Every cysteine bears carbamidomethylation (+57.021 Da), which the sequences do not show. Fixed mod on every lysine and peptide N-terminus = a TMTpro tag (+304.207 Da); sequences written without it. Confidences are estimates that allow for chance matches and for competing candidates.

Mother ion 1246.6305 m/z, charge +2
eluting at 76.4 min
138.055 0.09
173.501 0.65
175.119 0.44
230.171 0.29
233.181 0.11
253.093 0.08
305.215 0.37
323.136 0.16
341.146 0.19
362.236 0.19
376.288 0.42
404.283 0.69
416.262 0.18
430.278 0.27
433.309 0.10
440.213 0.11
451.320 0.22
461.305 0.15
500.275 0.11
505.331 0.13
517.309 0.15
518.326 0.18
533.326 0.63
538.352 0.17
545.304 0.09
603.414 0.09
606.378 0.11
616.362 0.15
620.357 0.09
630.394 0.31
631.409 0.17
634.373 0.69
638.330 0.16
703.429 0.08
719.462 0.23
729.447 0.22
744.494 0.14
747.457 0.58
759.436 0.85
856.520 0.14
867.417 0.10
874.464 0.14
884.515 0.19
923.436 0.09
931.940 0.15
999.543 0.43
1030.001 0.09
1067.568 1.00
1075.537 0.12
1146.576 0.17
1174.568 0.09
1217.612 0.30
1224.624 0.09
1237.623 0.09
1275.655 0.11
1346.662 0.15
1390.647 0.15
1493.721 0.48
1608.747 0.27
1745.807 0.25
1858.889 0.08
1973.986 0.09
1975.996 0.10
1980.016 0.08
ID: VETLHDFEAANSDELTLQR
Match confidence: firm
Next best: none close
Mods: only the fixed ones
Chemical formula: C101[13C]7H171N27[15N]2O38
Calculated monoisotopic mass: 2491.2515 Da
Precursor error: -2.0 ppm
Matched intensity: 64%
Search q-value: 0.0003
Species: Rattus norvegicus
Peaks accounted for: 759.436 -> y6, 404.283 -> b1, 634.373 -> b3, 533.326 -> b2, 747.457 -> b4, 1493.721 -> y13, 175.119 -> y1, 999.543 -> b6, 376.288 -> a1, 305.215 -> cleaved tag, 630.394 -> y5, 1217.612 -> y11, 1608.747 -> y14, 1745.807 -> y15, 719.462 -> a4, 729.447 -> b4-18, 884.515 -> b5, 416.262 -> y3, 1146.576 -> y10, 931.940 -> b14^2, 1346.662 -> y12, 616.362 -> b3-18, 517.309 -> y4, 856.520 -> a5, 874.464 -> y7, 505.331 -> a2, 1075.537 -> y9, 1275.655 -> b8, 606.378 -> a3, 867.417 -> b13^2, 923.436 -> b14-17^2, 1237.623 -> precursor-18^2, 1030.001 -> b16-18^2, 253.093 -> internal-HD, 1858.889 -> y16

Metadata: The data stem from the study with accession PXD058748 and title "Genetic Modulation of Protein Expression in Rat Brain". Biological source: Rattus norvegicus. Experimental condition: material: whole brain. Cleaved with trypsin. Fragmentation by HCD; spectra measured on Orbitrap Fusion.